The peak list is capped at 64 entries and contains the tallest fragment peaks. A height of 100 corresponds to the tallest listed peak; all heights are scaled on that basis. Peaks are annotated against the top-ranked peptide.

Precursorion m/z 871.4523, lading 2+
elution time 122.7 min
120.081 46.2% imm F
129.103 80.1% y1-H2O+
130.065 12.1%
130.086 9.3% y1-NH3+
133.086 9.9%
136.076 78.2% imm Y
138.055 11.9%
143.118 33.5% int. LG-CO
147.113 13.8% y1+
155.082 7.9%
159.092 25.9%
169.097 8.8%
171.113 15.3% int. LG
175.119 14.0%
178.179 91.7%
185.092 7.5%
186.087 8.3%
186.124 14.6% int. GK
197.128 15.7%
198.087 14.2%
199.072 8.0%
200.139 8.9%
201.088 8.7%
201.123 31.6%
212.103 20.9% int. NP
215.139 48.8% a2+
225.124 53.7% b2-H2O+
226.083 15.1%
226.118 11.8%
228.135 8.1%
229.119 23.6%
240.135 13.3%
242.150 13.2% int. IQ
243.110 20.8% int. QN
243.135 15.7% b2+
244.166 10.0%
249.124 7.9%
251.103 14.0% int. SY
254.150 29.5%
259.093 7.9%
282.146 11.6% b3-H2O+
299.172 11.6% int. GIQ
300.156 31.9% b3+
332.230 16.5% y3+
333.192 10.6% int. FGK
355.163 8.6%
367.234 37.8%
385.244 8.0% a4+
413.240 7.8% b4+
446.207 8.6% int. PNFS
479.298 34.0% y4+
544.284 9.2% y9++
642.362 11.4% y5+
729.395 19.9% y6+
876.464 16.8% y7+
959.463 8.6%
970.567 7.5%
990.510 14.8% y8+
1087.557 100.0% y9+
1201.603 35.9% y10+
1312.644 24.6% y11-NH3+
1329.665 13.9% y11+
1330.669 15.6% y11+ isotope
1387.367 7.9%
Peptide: ELGIQNPNFSYFGKK
How sure: 99%
PTMs: none | Molecular formula: C81H120N20O23 | Theoretical neutral mass: 1740.8835 Da | Error: +3.7 ppm | Matched intensity: 65% | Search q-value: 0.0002 | Residues whose order the peaks leave open: E1-L2, G13-K14

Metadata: Enzyme: trypsin. MS instrument: Orbitrap Fusion Lumos | fragmentation: HCD.